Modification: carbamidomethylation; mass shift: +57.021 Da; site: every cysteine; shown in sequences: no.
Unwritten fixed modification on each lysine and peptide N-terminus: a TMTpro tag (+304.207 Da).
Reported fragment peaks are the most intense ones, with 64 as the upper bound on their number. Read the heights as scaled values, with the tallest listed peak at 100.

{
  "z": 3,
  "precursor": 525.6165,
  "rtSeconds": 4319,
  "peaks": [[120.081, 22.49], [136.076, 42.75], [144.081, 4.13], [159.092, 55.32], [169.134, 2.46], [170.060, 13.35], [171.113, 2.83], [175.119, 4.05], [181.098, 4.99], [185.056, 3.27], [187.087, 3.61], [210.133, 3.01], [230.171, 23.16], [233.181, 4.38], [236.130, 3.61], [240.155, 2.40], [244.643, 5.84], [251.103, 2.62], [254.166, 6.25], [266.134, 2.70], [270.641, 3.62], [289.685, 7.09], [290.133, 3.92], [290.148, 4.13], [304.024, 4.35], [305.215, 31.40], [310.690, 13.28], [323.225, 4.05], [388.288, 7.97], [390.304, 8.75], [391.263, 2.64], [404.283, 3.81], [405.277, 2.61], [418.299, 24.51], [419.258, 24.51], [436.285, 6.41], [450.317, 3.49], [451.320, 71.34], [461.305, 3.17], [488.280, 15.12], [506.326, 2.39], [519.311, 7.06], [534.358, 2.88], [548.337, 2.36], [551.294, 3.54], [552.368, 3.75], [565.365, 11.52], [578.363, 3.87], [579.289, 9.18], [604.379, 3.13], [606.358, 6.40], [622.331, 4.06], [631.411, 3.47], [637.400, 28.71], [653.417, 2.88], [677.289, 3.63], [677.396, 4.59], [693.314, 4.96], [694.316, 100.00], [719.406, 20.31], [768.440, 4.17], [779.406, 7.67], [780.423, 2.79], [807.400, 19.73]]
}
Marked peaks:
ion	m/z
y1	451.320
y2	637.400
y3	768.440
b1	419.258
b2	579.289
b3	694.316
b4	807.400
y2-17^2	310.690
b3-17	677.289
a1	391.263
a2	551.294
a4	779.406
Imm-W	159.092
cleaved tag	305.215
ID: NCDLMWK - confident, 99%
Formula: C57[13C]14H113N13[15N]4O18S2; Monoisotopic mass: 1573.8242 Da; Precursor error: +2.2 ppm; Cleavages seen: 6 of 6

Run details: Sample source (organism): Rattus norvegicus. Experimental condition: strain: Wistar (RjHan:WI), male; material: liver; fraction: 1. Digested with trypsin. For these measurements the instrument was Q Exactive HF and fragmentation was done by HCD.